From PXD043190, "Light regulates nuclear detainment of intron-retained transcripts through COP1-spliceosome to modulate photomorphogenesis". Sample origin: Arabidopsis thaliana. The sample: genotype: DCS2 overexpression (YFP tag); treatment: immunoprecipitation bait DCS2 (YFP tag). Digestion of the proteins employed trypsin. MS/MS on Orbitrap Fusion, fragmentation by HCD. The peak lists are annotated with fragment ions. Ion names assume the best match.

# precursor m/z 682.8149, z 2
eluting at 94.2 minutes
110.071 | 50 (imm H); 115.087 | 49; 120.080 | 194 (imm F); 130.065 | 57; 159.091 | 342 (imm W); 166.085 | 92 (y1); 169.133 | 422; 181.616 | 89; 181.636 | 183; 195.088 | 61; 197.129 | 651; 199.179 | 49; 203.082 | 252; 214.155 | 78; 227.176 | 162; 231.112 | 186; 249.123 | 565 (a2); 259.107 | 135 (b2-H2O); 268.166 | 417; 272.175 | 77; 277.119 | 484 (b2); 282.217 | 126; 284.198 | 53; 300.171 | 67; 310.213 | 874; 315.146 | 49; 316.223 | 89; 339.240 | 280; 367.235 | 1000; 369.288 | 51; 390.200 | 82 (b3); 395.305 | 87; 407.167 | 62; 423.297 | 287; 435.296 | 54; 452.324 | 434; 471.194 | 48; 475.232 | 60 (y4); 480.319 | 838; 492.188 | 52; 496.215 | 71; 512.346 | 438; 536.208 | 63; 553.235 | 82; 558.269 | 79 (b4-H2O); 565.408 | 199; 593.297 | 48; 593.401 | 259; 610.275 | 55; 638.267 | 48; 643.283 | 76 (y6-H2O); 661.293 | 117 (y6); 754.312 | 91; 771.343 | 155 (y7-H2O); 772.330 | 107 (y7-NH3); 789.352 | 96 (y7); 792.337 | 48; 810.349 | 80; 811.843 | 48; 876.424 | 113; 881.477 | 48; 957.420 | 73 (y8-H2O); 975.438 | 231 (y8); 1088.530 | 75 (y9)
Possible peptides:
#1 EFLWQEGHTAF, firm
PTMs: none; Formula: C65H85N15O18; Error: -3.3 ppm; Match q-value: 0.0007